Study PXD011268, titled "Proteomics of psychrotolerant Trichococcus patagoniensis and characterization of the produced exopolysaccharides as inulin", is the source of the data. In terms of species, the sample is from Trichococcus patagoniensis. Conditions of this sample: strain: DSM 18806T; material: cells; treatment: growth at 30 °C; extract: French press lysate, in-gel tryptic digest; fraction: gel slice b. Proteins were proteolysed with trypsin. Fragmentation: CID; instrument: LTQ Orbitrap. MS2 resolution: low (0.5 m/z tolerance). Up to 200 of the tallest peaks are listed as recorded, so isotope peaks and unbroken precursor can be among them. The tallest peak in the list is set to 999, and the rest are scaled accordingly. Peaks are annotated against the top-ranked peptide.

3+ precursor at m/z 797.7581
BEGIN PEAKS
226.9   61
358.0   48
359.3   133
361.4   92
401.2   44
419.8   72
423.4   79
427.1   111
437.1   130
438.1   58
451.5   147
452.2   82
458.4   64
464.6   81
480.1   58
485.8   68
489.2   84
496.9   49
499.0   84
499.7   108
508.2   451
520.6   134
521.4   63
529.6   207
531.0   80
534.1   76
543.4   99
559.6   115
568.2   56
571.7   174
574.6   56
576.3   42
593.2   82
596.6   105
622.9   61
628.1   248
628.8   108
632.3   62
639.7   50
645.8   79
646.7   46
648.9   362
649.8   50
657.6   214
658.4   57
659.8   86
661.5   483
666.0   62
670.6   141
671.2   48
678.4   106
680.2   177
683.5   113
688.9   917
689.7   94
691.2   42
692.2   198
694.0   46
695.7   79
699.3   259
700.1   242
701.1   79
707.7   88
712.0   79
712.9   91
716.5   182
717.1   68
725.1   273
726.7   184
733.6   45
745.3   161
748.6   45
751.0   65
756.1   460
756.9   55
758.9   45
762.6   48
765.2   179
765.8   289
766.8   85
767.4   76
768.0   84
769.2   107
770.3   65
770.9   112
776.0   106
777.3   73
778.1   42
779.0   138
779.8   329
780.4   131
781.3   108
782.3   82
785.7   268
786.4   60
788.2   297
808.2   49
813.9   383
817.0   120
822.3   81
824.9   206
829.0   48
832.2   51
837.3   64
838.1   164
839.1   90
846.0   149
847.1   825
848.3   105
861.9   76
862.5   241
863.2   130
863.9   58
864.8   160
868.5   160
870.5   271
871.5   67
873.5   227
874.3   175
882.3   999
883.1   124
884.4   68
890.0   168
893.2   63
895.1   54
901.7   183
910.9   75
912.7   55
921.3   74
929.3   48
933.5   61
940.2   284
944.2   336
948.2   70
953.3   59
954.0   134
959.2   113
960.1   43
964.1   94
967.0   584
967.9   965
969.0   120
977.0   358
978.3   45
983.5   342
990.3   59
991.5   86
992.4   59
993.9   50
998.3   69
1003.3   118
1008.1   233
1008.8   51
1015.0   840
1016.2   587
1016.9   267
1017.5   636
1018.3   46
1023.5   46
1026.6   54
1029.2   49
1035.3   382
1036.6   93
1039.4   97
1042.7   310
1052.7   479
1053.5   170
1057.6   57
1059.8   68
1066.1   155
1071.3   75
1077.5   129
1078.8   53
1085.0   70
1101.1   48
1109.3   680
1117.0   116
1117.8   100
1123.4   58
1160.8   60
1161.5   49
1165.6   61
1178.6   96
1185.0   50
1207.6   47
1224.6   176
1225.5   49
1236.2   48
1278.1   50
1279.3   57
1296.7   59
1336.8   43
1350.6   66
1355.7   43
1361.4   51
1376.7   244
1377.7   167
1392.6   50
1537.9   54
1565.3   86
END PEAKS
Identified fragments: y3 +ALR = 359.3; y4 +V = 458.4; y7 +AGI = 699.3; y8 +Y = 862.5; y10 +SQ = 1077.5; y11 +T = 1178.6; y13 +PT = 1376.7; y13^2 = 688.9; y17^2 = 890.0; y18^2 +S = 933.5; b7 = 873.5; b8 +A = 944.2; b15^2 = 847.1; b16^2 +A = 882.3; b18^2 +GI = 967.9; b19^2 +V = 1017.5; b20^2 +A = 1052.7; b21^2 +L = 1109.3; b12-H2O^2 = 648.9; b9^2 or b4-H2O = 508.2; y13 isotope = 1377.7
Putative IDs:
#1 IHQFSIM(ox)AAPTTSQYAGIVALR (99%)
Elemental formula: C107H171N29O31S; Calculated mass: 2390.2417 Da; Error: +4.5 ppm; Share of listed intensity explained: 28%; Bonds covered: 14 of 21; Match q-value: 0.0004; Protein: Aminotransferase (C8U37_103100, A0A2T5IPG3); Residues: 259-280; Protein's organism: Trichococcus patagoniensis; Neutral mass: 2390.252 Da; Residues whose order the peaks leave open: I1-F4, I6-M7, P10-T11, S13-Q14, G17-I18